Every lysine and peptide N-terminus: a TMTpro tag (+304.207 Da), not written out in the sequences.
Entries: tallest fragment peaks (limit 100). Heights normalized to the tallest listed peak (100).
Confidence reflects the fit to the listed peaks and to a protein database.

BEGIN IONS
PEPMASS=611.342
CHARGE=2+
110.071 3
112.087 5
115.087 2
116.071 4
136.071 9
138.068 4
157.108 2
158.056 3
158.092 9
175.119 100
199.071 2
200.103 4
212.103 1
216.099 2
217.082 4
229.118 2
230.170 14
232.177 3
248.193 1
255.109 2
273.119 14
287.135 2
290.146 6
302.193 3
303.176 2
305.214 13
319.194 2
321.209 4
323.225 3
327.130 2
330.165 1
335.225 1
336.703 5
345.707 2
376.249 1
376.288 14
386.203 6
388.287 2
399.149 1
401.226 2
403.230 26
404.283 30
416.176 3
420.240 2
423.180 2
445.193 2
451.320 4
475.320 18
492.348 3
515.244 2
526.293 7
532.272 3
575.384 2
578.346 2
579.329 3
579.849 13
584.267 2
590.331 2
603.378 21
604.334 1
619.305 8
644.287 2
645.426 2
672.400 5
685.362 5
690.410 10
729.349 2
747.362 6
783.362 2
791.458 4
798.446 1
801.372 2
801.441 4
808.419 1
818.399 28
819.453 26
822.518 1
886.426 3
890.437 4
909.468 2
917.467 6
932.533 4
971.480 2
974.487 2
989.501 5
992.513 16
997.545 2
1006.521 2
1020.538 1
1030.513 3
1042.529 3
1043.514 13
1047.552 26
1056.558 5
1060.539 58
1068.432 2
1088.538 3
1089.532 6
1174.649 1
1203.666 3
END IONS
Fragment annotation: 112.09 [imm(R-17)]; 157.11 [y1-18]; 158.09 [y1-17]; 175.12 [y1]; 199.07 [internal-SE-18]; 200.10 [internal-AQ]; 216.10 [internal-QS]; 217.08 [internal-SE]; 229.12 [internal-LD]; 273.12 [y2-17]; 287.14 [internal-AQS]; 290.15 [y2]; 305.21 [whole tag]; 330.17 [internal-SEL]; 376.29 [a1]; 386.20 [y3-17]; 403.23 [y3]; 404.28 [b1]; 416.18 [internal-AQSE]; 445.19 [internal-SELD]; 475.32 [b2]; 515.24 [y4-17]; 532.27 [y4]; 575.38 [a3]; 603.38 [b3]; 619.31 [y5]; 672.40 [b4-18]; 690.41 [b4]; 729.35 [y6-18]; 747.36 [y6]; 791.46 [a5]; 801.37 [y7-17]; 801.44 [b5-18]; 818.40 [y7]; 819.45 [b5]; 932.53 [b6]
Leading candidate: VAQSELDR 99%
Explained intensity: 57%
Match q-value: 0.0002
Source protein: ELMO domain-containing protein 2 (Elmod2, Q8BGF6)
Protein's organism: Mus musculus
Measured neutral mass: 1220.669 Da

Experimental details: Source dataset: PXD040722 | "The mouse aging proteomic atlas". Species sampled: Mus musculus. The protease used was trypsin. The instrument was Orbitrap Fusion Lumos.